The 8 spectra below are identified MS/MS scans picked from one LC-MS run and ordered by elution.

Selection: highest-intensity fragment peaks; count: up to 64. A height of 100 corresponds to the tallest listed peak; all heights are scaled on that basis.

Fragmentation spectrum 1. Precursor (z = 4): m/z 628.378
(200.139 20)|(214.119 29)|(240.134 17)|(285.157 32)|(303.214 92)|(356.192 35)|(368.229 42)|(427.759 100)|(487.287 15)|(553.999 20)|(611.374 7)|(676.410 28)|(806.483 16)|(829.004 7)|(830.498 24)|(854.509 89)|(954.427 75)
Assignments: 200.139 -> internal AK, 214.119 -> b3, 240.134 -> internal PAA, 285.157 -> b4, 356.192 -> b5, 368.229 -> internal AAKP, 427.759 -> y9(2+), 487.287 -> y5, 553.999 -> y18(3+), 611.374 -> y13(2+), 676.410 -> y22(3+), 829.004 -> b19(2+), 830.498 -> y18(2+), 854.509 -> y9
Peptide call: AAAAAKPAAKPAAKAPAAKPAAKPAATK
Reliability: highly likely, 90%
Modifications: none | Monoisotopic mass: 2509.4857 Da | Intensity explained: 72% | Bond coverage: 8 of 27 | Order taken from the database: P7-K10, P11-A15, P16-K19, P20-K23, P24-K28

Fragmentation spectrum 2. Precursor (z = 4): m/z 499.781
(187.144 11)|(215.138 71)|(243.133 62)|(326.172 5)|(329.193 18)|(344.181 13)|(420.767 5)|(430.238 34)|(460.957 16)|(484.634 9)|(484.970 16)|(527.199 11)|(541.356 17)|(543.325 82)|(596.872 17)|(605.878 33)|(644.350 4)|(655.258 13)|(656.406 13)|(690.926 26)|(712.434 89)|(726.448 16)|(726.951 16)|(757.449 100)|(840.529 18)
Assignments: 326.172 -> internal PEV, 420.767 -> y7(2+), 460.957 -> y12(3+), 484.634 -> y13(3+), 484.970 -> y13(3+) 13C, 527.199 -> b5-18, 541.356 -> y9(2+), 596.872 -> y10-18(2+), 605.878 -> y10(2+), 655.258 -> b7-18, 690.926 -> y12(2+), 712.434 -> y6, 726.448 -> y13(2+), 726.951 -> y13(2+) 13C, 840.529 -> y7
Peptide call: QQC(cam)GAAGIELKKPEVLVR
Reliability: highly likely, 90%
Modifications: carbamidomethylation on C3 | Monoisotopic mass: 1995.0935 Da | Intensity explained: 43% | Bond coverage: 6 of 17 | Order taken from the database: Q1-A5, G7-I8, L10-K11, P13-R18

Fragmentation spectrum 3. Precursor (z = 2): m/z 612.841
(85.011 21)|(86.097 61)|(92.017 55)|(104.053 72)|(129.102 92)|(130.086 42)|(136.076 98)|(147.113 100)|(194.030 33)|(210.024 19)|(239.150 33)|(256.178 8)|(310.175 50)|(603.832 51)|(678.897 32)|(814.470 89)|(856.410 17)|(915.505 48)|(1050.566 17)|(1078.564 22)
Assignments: 86.097 -> imm. L/I, 129.102 -> y1-18, 130.086 -> y1-17, 136.076 -> imm. Y, 147.113 -> y1, 239.150 -> b2-17, 256.178 -> b2, 310.175 -> y2, 603.832 -> parent-18(2+), 814.470 -> b8, 856.410 -> y8, 915.505 -> b9, 1050.566 -> a10, 1078.564 -> b10
Peptide call: VRIPFGSGTYK
Reliability: almost certain, 99%
Modifications: none | Monoisotopic mass: 1223.6663 Da | Intensity explained: 76% | Bond coverage: 5 of 10 | Order taken from the database: V1-R2, P4-G8

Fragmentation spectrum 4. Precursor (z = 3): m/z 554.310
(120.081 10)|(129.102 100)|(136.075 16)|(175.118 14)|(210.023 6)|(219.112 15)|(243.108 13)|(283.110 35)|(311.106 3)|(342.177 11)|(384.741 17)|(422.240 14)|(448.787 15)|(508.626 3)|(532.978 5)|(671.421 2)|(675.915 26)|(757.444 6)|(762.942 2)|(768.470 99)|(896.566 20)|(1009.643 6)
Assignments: 136.075 -> imm. Y, 175.118 -> y1, 243.108 -> internal GGQ, 283.110 -> a2, 311.106 -> b2, 342.177 -> internal GGQV, 384.741 -> y7(2+), 448.787 -> y8(2+), 532.978 -> parent-64(3+), 671.421 -> y6, 675.915 -> y13(2+), 757.444 -> y14(2+), 768.470 -> y7, 896.566 -> y8, 1009.643 -> y9
Peptide call: M(ox)YGGQVIKPGNIIVR
Reliability: almost certain, 99%
Modifications: oxidation on M1 | Monoisotopic mass: 1659.9130 Da | Intensity explained: 66% | Bond coverage: 7 of 14 | Order taken from the database: G3-V6, G10-V14

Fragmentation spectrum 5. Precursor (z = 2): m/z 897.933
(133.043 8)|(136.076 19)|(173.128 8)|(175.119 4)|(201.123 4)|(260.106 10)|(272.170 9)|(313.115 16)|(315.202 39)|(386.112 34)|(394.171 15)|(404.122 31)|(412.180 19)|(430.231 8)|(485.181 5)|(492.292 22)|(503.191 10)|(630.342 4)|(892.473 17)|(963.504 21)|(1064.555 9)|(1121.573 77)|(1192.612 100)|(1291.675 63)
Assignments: 133.043 -> imm. C(cam), 175.119 -> y1, 260.106 -> internal C(cam)V, 386.112 -> b3-18, 404.122 -> b3, 485.181 -> b4-18, 492.292 -> y4, 503.191 -> b4, 892.473 -> y7, 963.504 -> y8, 1064.555 -> y9, 1121.573 -> y10, 1192.612 -> y11, 1291.675 -> y12
Peptide call: ENC(cam)VVAGTAWVDAVFR with an M+1 precursor
Reliability: highly likely, 90%
Modifications: carbamidomethylation on C3 | Monoisotopic mass: 1792.8567 Da | Intensity explained: 74% | Bond coverage: 9 of 15 | Order taken from the database: E1-C3, W10-D12, A13-F15

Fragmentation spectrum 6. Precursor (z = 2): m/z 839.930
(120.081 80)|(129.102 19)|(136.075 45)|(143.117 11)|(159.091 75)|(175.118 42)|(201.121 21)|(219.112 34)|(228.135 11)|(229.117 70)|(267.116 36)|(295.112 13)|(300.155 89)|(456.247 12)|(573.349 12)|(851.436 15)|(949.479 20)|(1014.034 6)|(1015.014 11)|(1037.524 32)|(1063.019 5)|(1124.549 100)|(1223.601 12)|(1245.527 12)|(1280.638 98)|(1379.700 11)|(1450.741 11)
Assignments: 136.075 -> imm. Y, 159.091 -> imm. W, 175.118 -> y1, 201.121 -> a2, 228.135 -> internal AVG, 229.117 -> b2, 300.155 -> b3, 456.247 -> b5, 573.349 -> y4, 851.436 -> y6, 1037.524 -> y7, 1124.549 -> y8, 1280.638 -> y10, 1379.700 -> y11, 1450.741 -> y12
Peptide call: VEAVGVSWYDVLWR
Reliability: almost certain, 99%
Modifications: none | Monoisotopic mass: 1677.8515 Da | Intensity explained: 71% | Bond coverage: 9 of 13 | Order taken from the database: V1-E2, Y9-D10, V11-W13

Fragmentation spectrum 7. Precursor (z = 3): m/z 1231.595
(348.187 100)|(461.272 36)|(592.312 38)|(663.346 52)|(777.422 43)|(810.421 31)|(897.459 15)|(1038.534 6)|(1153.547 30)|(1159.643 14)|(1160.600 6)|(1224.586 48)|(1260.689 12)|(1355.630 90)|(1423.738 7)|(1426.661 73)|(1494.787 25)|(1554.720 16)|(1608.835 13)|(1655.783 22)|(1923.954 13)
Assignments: 348.187 -> y4, 461.272 -> y5, 592.312 -> y6, 663.346 -> y7, 777.422 -> b7, 810.421 -> y8, 897.459 -> b17(2+), 1038.534 -> y10, 1153.547 -> y11, 1159.643 -> b11, 1224.586 -> y12, 1260.689 -> b12, 1355.630 -> y13, 1423.738 -> b13, 1426.661 -> y14, 1494.787 -> b14, 1554.720 -> y15, 1608.835 -> b15, 1655.783 -> y16
Peptide call: GSLYVTRPTLATYANNAENTQAMADDLFAMIGSGK with an M+1 precursor
Reliability: highly likely, 90%
Modifications: none | Monoisotopic mass: 3690.7658 Da | Intensity explained: 97% | Bond coverage: 19 of 34 | Order taken from the database: G1-R7, P8-A11, N16-A17, E18-N19, D26-L27, G32-K35

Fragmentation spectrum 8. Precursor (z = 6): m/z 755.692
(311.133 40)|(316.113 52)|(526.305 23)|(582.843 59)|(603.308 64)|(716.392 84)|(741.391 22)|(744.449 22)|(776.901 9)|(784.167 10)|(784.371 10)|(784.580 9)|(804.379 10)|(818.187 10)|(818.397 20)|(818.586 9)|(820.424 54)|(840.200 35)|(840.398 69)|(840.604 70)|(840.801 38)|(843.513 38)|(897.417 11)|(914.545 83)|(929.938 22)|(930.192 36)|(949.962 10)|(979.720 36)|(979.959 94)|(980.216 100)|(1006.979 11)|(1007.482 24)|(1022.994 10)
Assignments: 316.113 -> b3, 526.305 -> y9(2+), 582.843 -> y10(2+), 741.391 -> y13(2+), 776.901 -> y14(2+), 820.424 -> y15(2+), 843.513 -> y7, 914.545 -> y8, 1006.979 -> y18(2+), 1007.482 -> y18(2+) 13C
Peptide call: DAEQAVSLMMHHMDHIDSKLNLDEESASDDLHAVFSHLLK
Reliability: highly likely, 90%
Modifications: none | Monoisotopic mass: 4528.1097 Da | Intensity explained: 31% | Bond coverage: 9 of 39 | Order taken from the database: D1-E3, Q4-L22, D23-E25, S28-D30, V34-K40

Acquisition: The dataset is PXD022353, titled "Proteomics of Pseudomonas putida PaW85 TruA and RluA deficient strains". Organism(s): Pseudomonas putida KT2440. Conditions of this sample: strain: PaW85 (KT2440 isogenic); material: whole cells; genotype: wild type; medium: M9 glucose + casamino acids; time: mid-log phase. Protein cleavage by trypsin. MS used: LTQ Orbitrap XL.